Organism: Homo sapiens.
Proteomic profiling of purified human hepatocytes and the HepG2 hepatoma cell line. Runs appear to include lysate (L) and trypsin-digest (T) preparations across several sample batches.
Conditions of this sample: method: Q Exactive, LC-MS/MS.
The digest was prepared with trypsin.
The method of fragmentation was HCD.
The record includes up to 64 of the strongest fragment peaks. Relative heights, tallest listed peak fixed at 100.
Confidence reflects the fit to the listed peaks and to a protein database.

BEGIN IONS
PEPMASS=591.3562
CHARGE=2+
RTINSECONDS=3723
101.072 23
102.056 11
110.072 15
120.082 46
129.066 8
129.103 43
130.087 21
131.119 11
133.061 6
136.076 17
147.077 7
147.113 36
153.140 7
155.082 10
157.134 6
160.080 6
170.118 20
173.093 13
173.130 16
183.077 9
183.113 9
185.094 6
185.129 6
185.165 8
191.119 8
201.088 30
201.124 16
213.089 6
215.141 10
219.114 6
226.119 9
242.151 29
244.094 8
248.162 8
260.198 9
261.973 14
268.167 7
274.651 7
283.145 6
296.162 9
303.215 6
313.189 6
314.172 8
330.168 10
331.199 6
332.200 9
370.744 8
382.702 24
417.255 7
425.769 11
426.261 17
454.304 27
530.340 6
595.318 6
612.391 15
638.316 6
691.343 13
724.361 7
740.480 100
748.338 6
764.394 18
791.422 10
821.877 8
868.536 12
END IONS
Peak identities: 147.11 = y1+; 303.22 = y2+; 417.26 = y3+; 530.34 = y4+; 740.48 = y6+; 370.74 = y6++; 868.54 = y7+; 201.09 = b2+; 314.17 = b3+; 129.10 = y1-H2O+; 130.09 = y1-NH3+; 426.26 = y7-NH3++; 183.08 = b2-H2O+; 296.16 = b3-H2O+; 102.06 = a1+; 173.09 = a2+; 313.19 = internal ALQ; 101.07 = imm(Q)
Call: EALQPLINRK
Confidence in the match: 99%
Modifications: none; Elemental formula: C52H92N16O15; Error: +4.3 ppm; Share of listed intensity explained: 41%; Protein match: Dedicator of cytokinesis protein 7 (DOCK7, Q96N67); Location: 2103-2112; Taxon: Homo sapiens; Measured neutral mass: 1180.698 Da; Order taken from the database: E1-A2, P5-L6